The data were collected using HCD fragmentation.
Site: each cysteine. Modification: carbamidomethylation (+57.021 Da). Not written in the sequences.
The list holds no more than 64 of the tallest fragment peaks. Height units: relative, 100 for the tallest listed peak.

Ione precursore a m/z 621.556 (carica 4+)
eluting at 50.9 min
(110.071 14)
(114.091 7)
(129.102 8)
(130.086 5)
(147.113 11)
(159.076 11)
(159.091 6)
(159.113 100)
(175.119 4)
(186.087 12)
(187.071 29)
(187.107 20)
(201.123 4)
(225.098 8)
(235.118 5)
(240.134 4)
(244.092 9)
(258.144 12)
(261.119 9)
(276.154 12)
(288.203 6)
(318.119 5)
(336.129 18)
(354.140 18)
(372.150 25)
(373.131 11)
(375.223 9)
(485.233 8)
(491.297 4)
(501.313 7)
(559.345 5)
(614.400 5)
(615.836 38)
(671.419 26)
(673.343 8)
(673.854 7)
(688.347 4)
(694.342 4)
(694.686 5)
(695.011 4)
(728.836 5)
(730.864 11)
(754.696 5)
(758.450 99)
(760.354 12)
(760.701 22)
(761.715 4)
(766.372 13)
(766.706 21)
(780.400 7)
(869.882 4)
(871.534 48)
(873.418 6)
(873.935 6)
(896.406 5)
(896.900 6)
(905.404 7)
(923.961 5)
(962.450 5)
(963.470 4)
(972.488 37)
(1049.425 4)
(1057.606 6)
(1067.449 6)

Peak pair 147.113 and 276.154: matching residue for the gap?
The gap amounts to 129.041; the matching residue is glutamate (E) at residue mass 129.043.

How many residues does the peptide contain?
The peptide has 22 residues.

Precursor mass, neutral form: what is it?
Subtract 1.00728 from the m/z and multiply the result by 4: 2482.195 Da.

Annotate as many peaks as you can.
a2 = 159.11, y11 2+ = 615.84, y17 2+ = 972.49, y20 3+ 13C = 766.71, b2 = 187.11, internal ESH-H2O = 336.13, internal ESH = 354.14, immonium H = 110.07, y20 3+ = 766.37, y2 = 276.15, y2-H2O = 258.14, y13 2+ = 730.86, internal DADA = 373.13, y1 = 147.11, y3 = 375.22, y1-H2O = 129.10, y14 2+ = 780.40, immonium W = 159.09, b16-NH3 2+ = 896.90, y16 2+ = 923.96, y5 = 559.35, y1-NH3 = 130.09, y18 3+ = 694.34

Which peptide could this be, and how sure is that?
SVESHPTWVDDTRIDADAIVEK, probability 99%

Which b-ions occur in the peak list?
b2.

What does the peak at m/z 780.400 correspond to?
That peak, m/z 780.400, is y14 2+: the last 14 residues (VDDTRIDADAIVEK), charge 2+.